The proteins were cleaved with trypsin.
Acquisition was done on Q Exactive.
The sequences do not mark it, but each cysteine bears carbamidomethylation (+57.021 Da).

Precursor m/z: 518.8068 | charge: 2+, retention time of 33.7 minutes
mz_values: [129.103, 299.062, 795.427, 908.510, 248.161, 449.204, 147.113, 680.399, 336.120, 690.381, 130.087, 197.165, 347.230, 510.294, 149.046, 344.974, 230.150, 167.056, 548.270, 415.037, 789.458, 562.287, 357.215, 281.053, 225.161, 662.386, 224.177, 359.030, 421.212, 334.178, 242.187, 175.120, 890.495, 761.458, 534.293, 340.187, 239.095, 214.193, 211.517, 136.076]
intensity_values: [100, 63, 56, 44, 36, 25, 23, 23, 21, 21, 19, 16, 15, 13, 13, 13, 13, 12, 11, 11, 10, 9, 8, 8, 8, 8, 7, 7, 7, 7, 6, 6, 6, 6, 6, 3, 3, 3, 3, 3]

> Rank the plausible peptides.
1. KLDYGLVTK 99%

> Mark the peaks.
147.11 [y1]; 248.16 [y2]; 347.23 [y3]; 680.40 [y6]; 795.43 [y7]; 908.51 [y8]; 242.19 [b2]; 357.22 [b3]; 690.38 [b6]; 789.46 [b7]; 890.50 [b8]; 129.10 [y1-H2O]; 130.09 [y1-NH3]; 230.15 [y2-H2O]; 662.39 [y6-H2O]; 224.18 [b2-H2O]; 225.16 [b2-NH3]; 340.19 [b3-NH3]; 214.19 [a2]; 761.46 [a7]; 510.29 [parent-NH3²⁺]; 334.18 [int(YGL)]; 336.12 [int(DYG)]; 449.20 [int(LDYG)]; 136.08 [Imm-Y]

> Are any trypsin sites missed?
1, namely after K1.